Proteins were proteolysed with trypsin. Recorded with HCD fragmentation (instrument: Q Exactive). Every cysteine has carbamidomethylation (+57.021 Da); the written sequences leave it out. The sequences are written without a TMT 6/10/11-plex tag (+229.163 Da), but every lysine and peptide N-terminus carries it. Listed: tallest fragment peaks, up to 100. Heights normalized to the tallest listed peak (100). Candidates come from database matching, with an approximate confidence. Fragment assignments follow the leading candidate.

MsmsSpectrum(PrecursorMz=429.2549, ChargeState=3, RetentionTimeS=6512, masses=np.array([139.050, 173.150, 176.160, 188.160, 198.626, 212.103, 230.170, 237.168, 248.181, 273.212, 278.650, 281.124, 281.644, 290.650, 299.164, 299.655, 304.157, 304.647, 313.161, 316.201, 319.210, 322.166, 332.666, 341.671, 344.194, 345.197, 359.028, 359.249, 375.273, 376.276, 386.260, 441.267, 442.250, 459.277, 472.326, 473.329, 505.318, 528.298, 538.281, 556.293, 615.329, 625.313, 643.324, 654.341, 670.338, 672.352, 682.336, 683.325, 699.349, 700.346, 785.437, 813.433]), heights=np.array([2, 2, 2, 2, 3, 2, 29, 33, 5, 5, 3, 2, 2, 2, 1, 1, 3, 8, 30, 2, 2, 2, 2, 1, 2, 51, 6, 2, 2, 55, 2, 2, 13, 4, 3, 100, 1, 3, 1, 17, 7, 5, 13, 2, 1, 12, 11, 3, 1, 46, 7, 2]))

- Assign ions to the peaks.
  y1 at 376.276, y2 at 473.329, y2++ at 237.168, b1 at 345.197, b2 at 442.250, b3 at 556.293, b4 at 643.324, b5 at 700.346, b6 at 813.433, y1-NH3 at 359.249, b3-H2O at 538.281, b4-H2O at 625.313, b5-H2O at 682.336, b5-NH3 at 683.325, a3 at 528.298, a4 at 615.329, a5 at 672.352, a6 at 785.437, internal PN at 212.103, cleaved tag at 230.170

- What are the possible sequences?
  * DPNSGLPK | 99%

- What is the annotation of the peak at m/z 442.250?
  The peak at m/z 442.250 belongs to b2, i.e. the first 2 residues (DP), charge 1+.

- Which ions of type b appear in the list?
  b1, b2, b3, b4, b5 and b6.